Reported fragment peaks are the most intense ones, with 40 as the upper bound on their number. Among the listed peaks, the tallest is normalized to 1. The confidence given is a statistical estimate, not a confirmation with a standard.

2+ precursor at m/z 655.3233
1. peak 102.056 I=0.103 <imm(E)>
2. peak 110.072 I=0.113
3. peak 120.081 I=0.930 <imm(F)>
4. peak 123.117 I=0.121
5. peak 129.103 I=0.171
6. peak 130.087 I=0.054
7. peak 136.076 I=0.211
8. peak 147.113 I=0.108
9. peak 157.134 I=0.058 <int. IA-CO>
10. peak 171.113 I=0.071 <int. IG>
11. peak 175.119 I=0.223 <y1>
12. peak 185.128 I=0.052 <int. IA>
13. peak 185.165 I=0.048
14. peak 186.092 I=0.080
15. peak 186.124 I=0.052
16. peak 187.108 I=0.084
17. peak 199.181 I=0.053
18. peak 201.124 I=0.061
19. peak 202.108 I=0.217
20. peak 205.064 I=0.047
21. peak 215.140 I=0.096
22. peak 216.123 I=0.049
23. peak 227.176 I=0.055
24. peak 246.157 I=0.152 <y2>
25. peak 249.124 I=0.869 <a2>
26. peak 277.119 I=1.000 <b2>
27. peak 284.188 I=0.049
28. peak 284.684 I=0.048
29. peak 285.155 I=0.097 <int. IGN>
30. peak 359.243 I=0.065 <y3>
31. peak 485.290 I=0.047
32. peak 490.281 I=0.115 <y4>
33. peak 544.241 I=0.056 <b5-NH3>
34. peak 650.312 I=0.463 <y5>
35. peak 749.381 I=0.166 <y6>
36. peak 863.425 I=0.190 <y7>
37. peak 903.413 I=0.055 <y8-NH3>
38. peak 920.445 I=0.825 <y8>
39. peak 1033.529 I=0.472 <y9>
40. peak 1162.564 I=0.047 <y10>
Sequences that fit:
  FEIGNVC(cam)MIAR [99%]
Mods: carbamidomethylation on C7
Chemical formula: C56H92N16O16S2
Theoretical neutral mass: 1308.6319 Da
Precursor error: +0.1 ppm
Share of listed intensity explained: 77%
Bonds covered: 10 of 10
From protein: 40S ribosomal protein S4 (Esi_0162_0045, D7FLZ5)
Organism: Ectocarpus siliculosus
Precursor neutral mass: 1308.632 Da
Residues whose order the peaks leave open: none

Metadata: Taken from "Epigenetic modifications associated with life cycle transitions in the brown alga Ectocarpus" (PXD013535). Organism(s): Ectocarpus siliculosus. Sample details: strain: Ec32; material: histones from isolated nuclei; extract: acid-extracted histones, SDS-PAGE gel band, protease digest. The peptides come from proteins digested with trypsin. Recorded with HCD fragmentation (instrument: Q Exactive HF-X).